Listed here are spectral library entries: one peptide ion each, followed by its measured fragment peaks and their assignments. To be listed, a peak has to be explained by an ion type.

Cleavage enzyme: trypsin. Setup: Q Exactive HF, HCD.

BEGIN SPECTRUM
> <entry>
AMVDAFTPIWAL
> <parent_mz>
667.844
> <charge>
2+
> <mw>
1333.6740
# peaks
104.053 4 <Imm-M>
120.081 9 <Imm-F>
132.102 30 <y1>
159.092 100 <Imm-W>
175.090 34 <a2>
183.149 13 <int PI-28>
199.108 3 <int TP>
203.085 35 <b2>
203.139 30 <y2>
211.144 14 <int PI>
215.102 4 <int VD>
219.112 4 <int AF>
230.129 10 <int WA-28>
231.114 3 <int MV>
249.122 3 <int FT>
258.125 19 <int WA>
286.139 5 <int VDA>
300.170 2 <int IW>
302.152 4 <b3>
312.192 7 <int TPI>
334.138 7 <int DAF>
346.142 3 <int MVD>
389.219 8 <y3>
397.223 12 <int PIW>
417.180 9 <b4>
435.187 3 <int DAFT>
468.260 10 <int PIWA>
488.215 9 <b5>
498.271 3 <int TPIW>
599.358 10 <y5>
635.281 5 <b6>
700.400 4 <y6>
718.325 5 <b7-18>
736.330 7 <b7>
833.384 3 <b8>
946.459 2 <b9>
END SPECTRUM
ID confidence: 0.99